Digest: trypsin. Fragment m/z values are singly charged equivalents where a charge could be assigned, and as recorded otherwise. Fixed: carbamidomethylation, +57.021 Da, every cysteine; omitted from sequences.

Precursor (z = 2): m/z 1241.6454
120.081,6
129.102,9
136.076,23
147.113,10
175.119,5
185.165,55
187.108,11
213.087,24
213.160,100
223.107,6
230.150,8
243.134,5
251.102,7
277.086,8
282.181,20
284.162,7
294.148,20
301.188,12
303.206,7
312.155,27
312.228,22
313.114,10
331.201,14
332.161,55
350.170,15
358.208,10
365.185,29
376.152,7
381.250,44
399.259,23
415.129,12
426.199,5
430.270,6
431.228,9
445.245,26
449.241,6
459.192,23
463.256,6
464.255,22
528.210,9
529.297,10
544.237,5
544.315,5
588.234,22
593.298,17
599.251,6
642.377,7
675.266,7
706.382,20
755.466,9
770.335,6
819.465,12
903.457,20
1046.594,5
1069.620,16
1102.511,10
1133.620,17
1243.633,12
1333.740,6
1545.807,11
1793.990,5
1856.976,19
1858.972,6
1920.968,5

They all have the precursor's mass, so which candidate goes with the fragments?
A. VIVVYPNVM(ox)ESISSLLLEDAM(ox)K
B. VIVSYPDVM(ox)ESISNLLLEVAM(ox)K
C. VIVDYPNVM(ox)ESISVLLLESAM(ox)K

The answer is B.

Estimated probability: 0.99
Peak assignments:
  129.102 y1-H2O
  136.076 Y immonium
  147.113 y1
  185.165 a2
  187.108 internal VS
  213.087 internal PD
  213.160 b2
  223.107 internal SY-CO
  230.150 y2-CH4SO
  243.134 internal LE
  251.102 internal SY
  277.086 internal M(ox)E
  294.148 y2
  301.188 y3-CH4SO
  312.155 internal PDV
  312.228 b3
  332.161 internal VSY-H2O
  350.170 internal VSY
  365.185 y3
  376.152 internal YPD
  381.250 b4-H2O
  399.259 b4
  459.192 internal PDVM(ox)
  463.256 internal IVSY
  464.255 y4
  529.297 y5-CH4SO
  544.315 b5-H2O
  588.234 internal PDVM(ox)E
  593.298 y5
  675.266 internal PDVM(ox)ES
  706.382 y6
  755.466 y7-CH4SO
  819.465 y7
  903.457 y16-H2O^2
  1046.594 y9
  1069.620 y10-CH4SO
  1133.620 y10
  1333.740 y12
  1856.976 y17-CH4SO
  1920.968 y17